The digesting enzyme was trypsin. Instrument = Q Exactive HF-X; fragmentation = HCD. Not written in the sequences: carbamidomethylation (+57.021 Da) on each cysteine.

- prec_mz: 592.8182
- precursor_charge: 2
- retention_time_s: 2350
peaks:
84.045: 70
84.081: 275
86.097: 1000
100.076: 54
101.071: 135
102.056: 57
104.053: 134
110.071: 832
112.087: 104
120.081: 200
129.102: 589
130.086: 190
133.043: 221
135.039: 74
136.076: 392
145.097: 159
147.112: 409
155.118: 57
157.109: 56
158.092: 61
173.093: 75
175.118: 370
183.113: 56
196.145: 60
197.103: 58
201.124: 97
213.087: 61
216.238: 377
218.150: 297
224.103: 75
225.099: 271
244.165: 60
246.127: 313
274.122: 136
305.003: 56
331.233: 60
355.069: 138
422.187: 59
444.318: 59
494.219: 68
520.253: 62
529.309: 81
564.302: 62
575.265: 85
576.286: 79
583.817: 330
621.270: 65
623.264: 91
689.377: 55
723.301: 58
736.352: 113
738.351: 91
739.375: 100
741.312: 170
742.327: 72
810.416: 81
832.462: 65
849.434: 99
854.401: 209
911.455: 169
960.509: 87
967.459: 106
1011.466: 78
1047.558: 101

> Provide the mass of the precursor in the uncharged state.
Result 1183.622 Da; calc: (m/z − 1.00728) × 2.

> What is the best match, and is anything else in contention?
  HSQSVSDIIAK [99%]

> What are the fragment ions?
84.045	Q-NH3 immonium
84.081	K-NH3 immonium
86.097	L/I immonium
101.071	Q immonium
110.071	H immonium
129.102	y1-H2O
130.086	y1-NH3
147.112	y1
197.103	a2
201.124	y2-NH3
218.150	y2
225.099	b2
331.233	y3
444.318	y4
583.817	parent-H2O 2+
723.301	b7-H2O
741.312	b7
832.462	y8
854.401	b8
1047.558	y10

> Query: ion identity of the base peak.
The peak at m/z 86.097 is the ion L/I immonium, which here means the immonium ion of leucine or isoleucine.